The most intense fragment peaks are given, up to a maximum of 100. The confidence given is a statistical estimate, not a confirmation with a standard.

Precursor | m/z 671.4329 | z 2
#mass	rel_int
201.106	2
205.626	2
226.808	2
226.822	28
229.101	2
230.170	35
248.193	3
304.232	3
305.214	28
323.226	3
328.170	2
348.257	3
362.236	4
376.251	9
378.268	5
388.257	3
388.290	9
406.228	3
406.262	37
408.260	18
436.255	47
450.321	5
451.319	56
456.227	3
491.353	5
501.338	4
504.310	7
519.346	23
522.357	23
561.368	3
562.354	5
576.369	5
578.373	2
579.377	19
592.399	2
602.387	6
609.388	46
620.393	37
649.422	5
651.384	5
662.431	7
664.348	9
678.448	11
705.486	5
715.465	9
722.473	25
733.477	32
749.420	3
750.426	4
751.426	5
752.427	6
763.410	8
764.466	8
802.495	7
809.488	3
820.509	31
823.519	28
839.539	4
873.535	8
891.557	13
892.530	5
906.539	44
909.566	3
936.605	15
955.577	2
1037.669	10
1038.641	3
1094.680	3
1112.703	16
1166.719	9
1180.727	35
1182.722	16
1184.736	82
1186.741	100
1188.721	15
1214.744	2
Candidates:
- [+304.2071]-TLTLSAK[+304.2071] [0.99]
Modified residues: a TMTpro tag on the N-terminus and a TMTpro tag on K7 | Molecular formula: C48[13C]14H110N10[15N]4O17 | Theoretical neutral mass: 1340.8524 Da | Error: -0.9 ppm | Explained intensity: 40% | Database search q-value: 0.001 | Precursor neutral mass: 1340.851 Da | Order not fixed by the main ion series: none
Fragment assignments: y1 451.32, y3 609.39, b1 406.26, b3 620.39, b4 733.48, b5 820.51, whole tag 305.21, y5 823.52, y4 722.47, y2 522.36, b2 519.35, y6 936.61, b4-H2O 715.47, b6-H2O 873.54, b5-H2O 802.50, p-H2O(2+) 662.43, b3-H2O 602.39, a2 491.35, a4 705.49, a1 378.27, b2-H2O 501.34, a3 592.40

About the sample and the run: For digestion, trypsin was used. The instrument was Orbitrap Fusion Lumos.